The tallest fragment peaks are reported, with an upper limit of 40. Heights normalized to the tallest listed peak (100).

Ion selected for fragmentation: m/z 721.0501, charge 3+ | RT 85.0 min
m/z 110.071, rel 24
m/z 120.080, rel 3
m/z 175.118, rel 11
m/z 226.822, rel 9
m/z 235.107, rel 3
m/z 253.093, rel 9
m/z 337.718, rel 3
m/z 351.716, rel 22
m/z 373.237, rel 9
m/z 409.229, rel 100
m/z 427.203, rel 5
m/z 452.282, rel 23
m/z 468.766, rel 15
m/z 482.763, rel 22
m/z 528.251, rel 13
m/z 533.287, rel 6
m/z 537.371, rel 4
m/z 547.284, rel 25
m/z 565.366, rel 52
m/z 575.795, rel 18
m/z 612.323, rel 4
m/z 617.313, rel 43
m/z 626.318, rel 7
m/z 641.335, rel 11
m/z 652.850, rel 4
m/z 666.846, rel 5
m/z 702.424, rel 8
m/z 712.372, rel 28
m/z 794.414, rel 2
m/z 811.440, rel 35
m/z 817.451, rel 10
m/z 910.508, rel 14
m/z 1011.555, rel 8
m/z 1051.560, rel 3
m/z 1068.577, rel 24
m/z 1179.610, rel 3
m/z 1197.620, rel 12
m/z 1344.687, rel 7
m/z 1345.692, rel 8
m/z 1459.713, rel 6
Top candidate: (tmtpro)-FLHDFEGTVVAITHDR
Est. probability: 0.99
Other contenders: none
Mods: a TMTpro tag on the N-terminus | Formula: C92[13C]7H150N24[15N]2O28 | Error: -0.2 ppm | Intensity explained: 91% | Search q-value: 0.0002 | Precursor neutral mass: 2160.128 Da | Residues the ladder does not order: H14-D15
Annotation:
  175.12 y1
  427.20 y3
  528.25 y4
  641.34 y5
  712.37 y6
  811.44 y7
  910.51 y8
  1011.56 y9
  1068.58 y10
  1197.62 y11
  1344.69 y12
  1459.71 y13
  452.28 b1
  565.37 b2
  702.42 b3
  351.72 b3++
  817.45 b4
  409.23 b4++
  482.76 b5++
  547.28 b6++
  575.80 b7++
  626.32 b8++
  794.41 y7-NH3
  1051.56 y10-NH3
  1179.61 y11-H2O
  617.31 b8-H2O++
  666.85 b9-H2O++
  537.37 a2
  253.09 internal-HD
  110.07 H immonium
  120.08 F immonium
  1345.69 y12 isotope

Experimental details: Digestion: trypsin. MS instrument: Orbitrap Fusion Lumos.